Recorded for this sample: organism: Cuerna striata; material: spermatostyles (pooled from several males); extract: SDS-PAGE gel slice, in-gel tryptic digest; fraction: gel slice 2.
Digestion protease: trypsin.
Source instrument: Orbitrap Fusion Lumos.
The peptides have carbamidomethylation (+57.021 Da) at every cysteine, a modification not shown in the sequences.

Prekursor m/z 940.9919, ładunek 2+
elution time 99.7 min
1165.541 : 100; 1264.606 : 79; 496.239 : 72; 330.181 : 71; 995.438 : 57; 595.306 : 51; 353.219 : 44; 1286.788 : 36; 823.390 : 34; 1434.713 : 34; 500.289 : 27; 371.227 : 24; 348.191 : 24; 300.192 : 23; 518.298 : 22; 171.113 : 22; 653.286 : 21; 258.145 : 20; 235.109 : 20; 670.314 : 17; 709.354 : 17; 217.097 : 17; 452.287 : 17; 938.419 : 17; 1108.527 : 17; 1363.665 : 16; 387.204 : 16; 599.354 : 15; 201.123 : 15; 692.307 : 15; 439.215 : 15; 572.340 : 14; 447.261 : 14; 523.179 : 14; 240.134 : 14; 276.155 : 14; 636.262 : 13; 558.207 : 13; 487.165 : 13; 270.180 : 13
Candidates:
#1 FSLVAVVGLGDNNVGYEK	near certain
Elemental formula: C85H133N21O27
Matched intensity: 78%
Cleavages seen: 15 of 17
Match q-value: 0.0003
Protein: Cytosol aminopeptidase (g.22067, A0A1B6F8M8)
Residues: 113-130
Specificity: one end was not made by the enzyme
Order taken from the database: F1-S2, E17-K18
Peak labels:
y11 1165.541
y12 1264.606
y4 496.239
b3-H2O 330.181
y9 995.438
y5 595.306
y7 823.390
y14 1434.713
b5-H2O 500.289
int. SLVA 371.227
b3 348.191
int. SLV 300.192
b5 518.298
int. VA 171.113
y2-H2O 258.145
b2 235.109
y6 709.354
b2-H2O 217.097
y8 938.419
y10 1108.527
y13 1363.665
b6-H2O 599.354
int. SL 201.123
y3 439.215
b4 447.261
y2 276.155
int. VAV 270.180